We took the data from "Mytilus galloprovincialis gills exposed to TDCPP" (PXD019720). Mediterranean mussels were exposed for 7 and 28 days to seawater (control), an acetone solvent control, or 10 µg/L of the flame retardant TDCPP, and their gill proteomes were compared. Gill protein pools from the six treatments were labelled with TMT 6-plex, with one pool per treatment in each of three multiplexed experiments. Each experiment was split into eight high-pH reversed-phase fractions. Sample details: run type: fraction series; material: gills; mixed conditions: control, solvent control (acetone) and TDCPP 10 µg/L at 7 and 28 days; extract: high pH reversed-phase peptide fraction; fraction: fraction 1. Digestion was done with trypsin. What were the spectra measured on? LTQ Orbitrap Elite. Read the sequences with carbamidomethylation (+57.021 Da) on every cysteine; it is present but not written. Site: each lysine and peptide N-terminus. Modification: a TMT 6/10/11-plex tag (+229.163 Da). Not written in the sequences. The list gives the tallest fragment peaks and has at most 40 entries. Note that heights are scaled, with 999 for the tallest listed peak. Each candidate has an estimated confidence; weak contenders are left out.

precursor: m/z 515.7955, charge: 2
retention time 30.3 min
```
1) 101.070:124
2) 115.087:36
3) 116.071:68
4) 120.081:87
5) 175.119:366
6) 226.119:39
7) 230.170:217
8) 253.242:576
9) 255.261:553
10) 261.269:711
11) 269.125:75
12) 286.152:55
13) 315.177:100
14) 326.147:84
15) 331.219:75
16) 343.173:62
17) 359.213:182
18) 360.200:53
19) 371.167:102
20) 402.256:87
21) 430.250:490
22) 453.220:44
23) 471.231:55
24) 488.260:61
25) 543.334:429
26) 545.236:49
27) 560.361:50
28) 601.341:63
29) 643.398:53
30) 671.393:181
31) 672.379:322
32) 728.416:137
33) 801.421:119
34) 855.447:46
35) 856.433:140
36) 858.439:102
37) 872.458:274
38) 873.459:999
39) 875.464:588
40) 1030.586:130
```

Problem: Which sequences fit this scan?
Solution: EAIQGQR, probability 99%

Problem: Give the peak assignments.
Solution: b2 430.250, b3 543.334, y1 175.119, y6 672.379, cleaved tag 230.170, b1 359.213, b4 671.393, b5 728.416, parent 1030.586, Imm-Q 101.070, a2 402.256, a1 331.219, y5 601.341, y3-NH3 343.173, y4 488.260, y2-NH3 286.152, y4-NH3 471.231, a4 643.398, y3 360.200

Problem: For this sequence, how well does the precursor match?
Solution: The calculated m/z is 515.7958, so the error is -0.5 ppm.

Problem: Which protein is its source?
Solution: VWFA domain-containing protein (MGAL_10B079265, A0A8B6FVB6), residues 980 to 986.

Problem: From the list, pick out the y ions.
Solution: y1, y3, y4, y5 and y6.

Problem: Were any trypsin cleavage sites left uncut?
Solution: No missed sites.